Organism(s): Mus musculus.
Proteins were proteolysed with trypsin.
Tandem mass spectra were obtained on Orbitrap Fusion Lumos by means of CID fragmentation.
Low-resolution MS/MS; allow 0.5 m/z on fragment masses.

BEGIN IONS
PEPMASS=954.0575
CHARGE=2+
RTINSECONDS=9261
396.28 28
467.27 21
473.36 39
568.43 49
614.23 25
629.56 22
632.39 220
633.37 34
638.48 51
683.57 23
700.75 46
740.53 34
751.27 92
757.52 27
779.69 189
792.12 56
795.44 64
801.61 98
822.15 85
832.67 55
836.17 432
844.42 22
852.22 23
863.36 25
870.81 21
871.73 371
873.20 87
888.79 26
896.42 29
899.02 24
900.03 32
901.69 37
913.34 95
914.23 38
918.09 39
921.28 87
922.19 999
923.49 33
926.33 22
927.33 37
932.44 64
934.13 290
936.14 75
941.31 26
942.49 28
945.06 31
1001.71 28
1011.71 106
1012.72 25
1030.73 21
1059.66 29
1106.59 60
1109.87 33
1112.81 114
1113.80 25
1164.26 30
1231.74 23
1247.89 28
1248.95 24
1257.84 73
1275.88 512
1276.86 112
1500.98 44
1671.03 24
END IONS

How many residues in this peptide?
Peptide length = 13 residues.

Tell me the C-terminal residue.
Methionine, i.e. M.

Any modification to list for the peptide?
Yes, namely a TMT 6/10/11-plex tag on the N-terminus, a TMT 6/10/11-plex tag on K1 and oxidation on M13.

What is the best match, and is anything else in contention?
* [+229.1629]-K[+229.1629]LTPITYPQGLAM[+15.9949] | 0.99

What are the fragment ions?
* 632.39 = y6
* 633.37 = y6 isotope
* 683.57 = b2-NH3
* 751.27 = b9²⁺
* 779.69 = b10²⁺
* 795.44 = y7
* 801.61 = b3
* 836.17 = b11²⁺
* 870.81 = a4
* 871.73 = b12²⁺
* 896.42 = y8
* 945.06 = precursor-H2O²⁺
* 1011.71 = b5
* 1012.72 = b5 isotope
* 1106.59 = y10
* 1112.81 = b6
* 1113.80 = b6 isotope
* 1247.89 = a7
* 1257.84 = b7-H2O
* 1275.88 = b7
* 1276.86 = b7 isotope
* 1500.98 = b9
* 1671.03 = b11

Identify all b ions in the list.
b3, b5, b6, b7, b9, b10, b11 and b12.

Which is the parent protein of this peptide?
Ras-related C3 botulinum toxin substrate 1 (Rac1, P63001), residues 133 to 145.

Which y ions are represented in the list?
y6, y7, y8 and y10.